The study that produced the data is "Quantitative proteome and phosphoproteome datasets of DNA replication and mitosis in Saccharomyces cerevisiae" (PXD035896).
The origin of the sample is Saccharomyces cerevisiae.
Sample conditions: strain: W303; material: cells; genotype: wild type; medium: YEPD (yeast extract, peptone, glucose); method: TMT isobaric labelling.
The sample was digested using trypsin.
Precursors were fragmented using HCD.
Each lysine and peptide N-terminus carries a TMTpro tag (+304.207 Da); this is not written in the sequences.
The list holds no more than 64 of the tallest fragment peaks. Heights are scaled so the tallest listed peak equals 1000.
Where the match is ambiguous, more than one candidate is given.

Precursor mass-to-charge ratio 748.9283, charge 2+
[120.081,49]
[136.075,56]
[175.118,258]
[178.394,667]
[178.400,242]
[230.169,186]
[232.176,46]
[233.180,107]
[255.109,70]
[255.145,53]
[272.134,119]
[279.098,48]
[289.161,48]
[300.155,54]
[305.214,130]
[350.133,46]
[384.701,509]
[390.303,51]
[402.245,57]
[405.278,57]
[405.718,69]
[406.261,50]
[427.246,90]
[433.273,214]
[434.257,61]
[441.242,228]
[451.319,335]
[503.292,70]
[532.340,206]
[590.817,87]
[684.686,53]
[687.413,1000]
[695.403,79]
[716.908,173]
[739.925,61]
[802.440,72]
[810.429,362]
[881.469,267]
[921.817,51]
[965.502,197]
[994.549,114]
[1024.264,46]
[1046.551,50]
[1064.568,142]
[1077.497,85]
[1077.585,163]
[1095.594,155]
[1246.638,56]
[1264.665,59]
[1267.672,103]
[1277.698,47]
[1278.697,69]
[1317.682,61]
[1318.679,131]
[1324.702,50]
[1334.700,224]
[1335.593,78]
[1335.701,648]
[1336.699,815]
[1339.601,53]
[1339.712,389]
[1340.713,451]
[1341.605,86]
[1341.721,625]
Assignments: 175.118 = y1, 289.161 = y2, 402.245 = y3, 503.292 = y4, 687.413 = y6, 802.440 = y7, 965.502 = y8, 1064.568 = y9, 433.273 = b1, 532.340 = b2, 695.403 = b3, 810.429 = b4, 881.469 = b5, 994.549 = b6, 1095.594 = b7, 272.134 = y2-NH3, 1046.551 = y9-H2O, 1077.585 = b7-H2O, 405.278 = a1, 300.155 = internal DAL, 350.133 = internal YDA, 136.075 = immonium Y, 305.214 = intact tag
Candidates:
1. QVYDALTLNR (prob. 90%)
Modifications: only the fixed ones; Elemental formula: C60[13C]7H110N16[15N]2O20; Calculated mass: 1495.8319 Da; Precursor mass error: +6.8 ppm; Matched intensity: 35%; Protein match: SAGA complex/transcription factor TFIID complex subunit TAF12 (TAF12, Q03761); Protein's organism: Saccharomyces cerevisiae; Order taken from the database: none